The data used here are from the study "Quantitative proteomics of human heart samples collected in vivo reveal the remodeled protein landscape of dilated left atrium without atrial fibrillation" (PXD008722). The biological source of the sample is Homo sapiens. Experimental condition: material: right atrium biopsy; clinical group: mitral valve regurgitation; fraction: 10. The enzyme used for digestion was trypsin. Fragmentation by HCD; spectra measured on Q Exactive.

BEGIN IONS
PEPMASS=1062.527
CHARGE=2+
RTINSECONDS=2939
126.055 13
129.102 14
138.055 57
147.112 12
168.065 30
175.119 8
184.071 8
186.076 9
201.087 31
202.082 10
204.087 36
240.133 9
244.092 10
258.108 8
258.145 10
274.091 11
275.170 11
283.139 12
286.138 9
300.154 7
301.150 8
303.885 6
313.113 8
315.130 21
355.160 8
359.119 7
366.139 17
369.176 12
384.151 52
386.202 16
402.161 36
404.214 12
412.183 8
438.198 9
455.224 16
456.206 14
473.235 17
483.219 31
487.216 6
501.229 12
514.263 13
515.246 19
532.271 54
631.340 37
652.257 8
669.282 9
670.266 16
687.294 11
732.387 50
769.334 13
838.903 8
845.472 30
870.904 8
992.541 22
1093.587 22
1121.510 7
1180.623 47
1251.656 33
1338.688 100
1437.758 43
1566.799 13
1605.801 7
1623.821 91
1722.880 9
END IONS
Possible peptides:
1) AENSVGEVSASTFLTVQEQK	high, 99%
Mods: none; Formula: C90H146N24O35; Calculated monoisotopic mass: 2123.0382 Da; Cleavages seen: 18 of 19; Precursor neutral mass: 2123.039 Da
Fragment ions:
129.102  y1-H2O
147.112  y1
184.071  int NS-H2O
201.087  b2
202.082  int NS
244.092  int EN
258.108  int QE
258.145  y2-NH3
275.170  y2
283.139  int NSV-H2O
286.138  int VGE
301.150  int NSV
315.130  b3
384.151  b4-H2O
386.202  y3-H2O
402.161  b4
404.214  y3
473.235  a5
483.219  b5-H2O
501.229  b5
514.263  y4-H2O
515.246  y4-NH3
532.271  y4
631.340  y5
669.282  b7-H2O
670.266  b7-NH3
687.294  b7
732.387  y6
769.334  b8-NH3
845.472  y7
992.541  y8
1093.587  y9
1180.623  y10
1251.656  y11
1338.688  y12
1437.758  y13
1566.799  y14
1605.801  y15-H2O
1623.821  y15
1722.880  y16